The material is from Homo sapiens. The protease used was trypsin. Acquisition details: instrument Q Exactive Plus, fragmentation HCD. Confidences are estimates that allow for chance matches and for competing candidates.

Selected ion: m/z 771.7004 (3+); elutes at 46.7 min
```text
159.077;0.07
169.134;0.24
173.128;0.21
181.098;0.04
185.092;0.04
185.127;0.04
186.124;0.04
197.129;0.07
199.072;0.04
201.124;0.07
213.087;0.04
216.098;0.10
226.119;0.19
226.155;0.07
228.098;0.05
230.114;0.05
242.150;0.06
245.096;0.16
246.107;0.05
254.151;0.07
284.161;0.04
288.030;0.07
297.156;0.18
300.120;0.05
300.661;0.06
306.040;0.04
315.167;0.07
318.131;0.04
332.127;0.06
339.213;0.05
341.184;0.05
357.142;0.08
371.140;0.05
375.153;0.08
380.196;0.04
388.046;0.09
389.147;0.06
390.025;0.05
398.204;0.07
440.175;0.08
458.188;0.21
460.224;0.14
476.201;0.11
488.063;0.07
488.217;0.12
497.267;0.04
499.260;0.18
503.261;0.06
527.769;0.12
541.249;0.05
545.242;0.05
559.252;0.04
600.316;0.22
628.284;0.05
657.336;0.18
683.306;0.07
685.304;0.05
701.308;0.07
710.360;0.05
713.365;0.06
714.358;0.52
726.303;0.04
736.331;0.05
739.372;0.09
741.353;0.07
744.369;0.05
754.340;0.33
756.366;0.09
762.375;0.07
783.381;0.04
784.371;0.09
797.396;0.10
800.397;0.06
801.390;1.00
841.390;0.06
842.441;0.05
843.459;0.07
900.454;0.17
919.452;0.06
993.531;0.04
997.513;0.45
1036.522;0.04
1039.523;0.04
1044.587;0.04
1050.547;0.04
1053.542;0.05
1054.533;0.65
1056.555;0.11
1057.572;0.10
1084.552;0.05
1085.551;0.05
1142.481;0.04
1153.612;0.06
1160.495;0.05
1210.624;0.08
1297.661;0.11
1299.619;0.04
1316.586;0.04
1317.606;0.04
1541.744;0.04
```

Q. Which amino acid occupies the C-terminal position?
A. Arginine [R].

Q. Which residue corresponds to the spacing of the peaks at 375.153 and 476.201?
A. The peaks are 101.048 apart, matching threonine (T) with residue mass 101.048.

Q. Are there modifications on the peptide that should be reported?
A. Yes. To report: oxidation on M10 and a heavy SILAC label on R25.

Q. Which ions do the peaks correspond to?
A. y1 +R(+10.01) at 185.127 | y2 +G at 242.150 | y5 +GGF at 503.261 | y6 +P at 600.316 | y6^2 at 300.661 | y7 +G at 657.336 | y8 +G at 714.358 | y9 +S at 801.390 | y10 +V at 900.454 | y11 +P at 997.513 | y11^2 at 499.260 | y12 +G at 1054.533 | y12^2 at 527.769 | y13 +V at 1153.612 | y14 +G at 1210.624 | y15 +S at 1297.661 | y17 +PM(+15.99) at 1541.744 | y20^2 +PQA at 919.452 | b2 +TG at 159.077 | b3 +S at 246.107 | b4 +E at 375.153 | b5 +T at 476.201 | b7 +PQ at 701.308 | b12 at 1160.495 | b14 +VG at 1316.586 | y9-H2O at 783.381 | y9-NH3 at 784.371 | y12-H2O at 1036.522 | y17-H2O^2 at 762.375 | b3-H2O at 228.098 | b4-H2O at 357.142 | b5-H2O at 458.188 | b7-H2O at 683.306 | b8-H2O at 754.340 | b12-H2O at 1142.481 | PV-CO internal at 169.134 | PV internal at 197.129 | PQ internal at 226.119 | PM(+15.99) internal at 245.096 | VGP internal at 254.151 | PVS internal at 284.161 | PQA internal at 297.156 | SET-H2O internal at 300.120 | SET internal at 318.131 | PM(+15.99)S internal at 332.127 | GPVS internal at 341.184 | PM(+15.99)SG internal at 389.147 | TPQA internal at 398.204 | PM(+15.99)SGV internal at 488.217 | PQAPM(+15.99) internal at 541.249 | PM(+15.99)SGVG internal at 545.242

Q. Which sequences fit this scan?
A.
1) TGSETPQAPM(+15.99)SGVGPVSGGPGGFGR(+10.01) (99%)

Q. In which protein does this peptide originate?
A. Paraspeckle component 1 (PSPC1, Q8WXF1), residues 483 to 507.

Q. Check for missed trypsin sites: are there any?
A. No.

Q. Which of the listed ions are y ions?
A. y1, y2, y5, y6, y7, y8, y9, y10, y11, y12, y13, y14, y15, y17 and y20.

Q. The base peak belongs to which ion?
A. The ion at m/z 801.390 is y9, corresponding to the last 9 residues (SGGPGGFGR), charge 1+.